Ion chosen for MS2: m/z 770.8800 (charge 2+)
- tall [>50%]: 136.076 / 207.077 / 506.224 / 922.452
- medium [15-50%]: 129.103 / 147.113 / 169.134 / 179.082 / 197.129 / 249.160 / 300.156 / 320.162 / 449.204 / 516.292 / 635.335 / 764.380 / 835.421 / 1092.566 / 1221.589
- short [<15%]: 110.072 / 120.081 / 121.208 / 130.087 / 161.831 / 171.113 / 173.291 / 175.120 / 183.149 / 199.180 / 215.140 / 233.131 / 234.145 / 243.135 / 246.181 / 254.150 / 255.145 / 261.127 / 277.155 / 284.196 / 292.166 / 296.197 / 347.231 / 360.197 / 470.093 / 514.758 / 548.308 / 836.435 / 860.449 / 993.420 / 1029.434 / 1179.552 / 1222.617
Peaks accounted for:
| m/z | ion |
|---|---|
| 147.113 | y(1) +K |
| 234.145 | y(2) +S |
| 347.231 | y(3) +I |
| 548.308 | y(5) +NS |
| 635.335 | y(6) +S |
| 764.380 | y(7) +E |
| 835.421 | y(8) +A |
| 922.452 | y(9) +S |
| 1092.566 | y(11) +GL |
| 1221.589 | y(12) +E |
| 207.077 | b(1) +[Carbamyl]-Y |
| 320.162 | b(2) +I |
| 449.204 | b(3) +E |
| 506.224 | b(4) +G |
| 129.103 | y(1)-H2O |
| 130.087 | y(1)-NH3 |
| 179.082 | a(1) |
| 292.166 | a(2) |
| 171.113 | internal GL |
| 215.140 | internal IE-CO |
| 243.135 | internal IE |
| 300.156 | internal IEG |
| 136.076 | imm. Y |
Peptide: [Carbamyl]-YIEGLSAESNSISK (very strong, 99%)
Modified residues: carbamylation on the N-terminus
Matched intensity: 70%
Protein's organism: Homo sapiens
Order not fixed by the main ion series: N10-S11

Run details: Sample source (organism): Homo sapiens. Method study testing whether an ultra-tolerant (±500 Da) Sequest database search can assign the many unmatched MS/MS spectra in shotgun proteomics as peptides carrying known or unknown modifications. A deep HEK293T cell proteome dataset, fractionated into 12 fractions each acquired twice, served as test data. Sample details: strain: HEK293T; material: cells; method: Q Exactive, data-dependent MS/MS. The digest was prepared with trypsin. Fragmentation was carried out by HCD.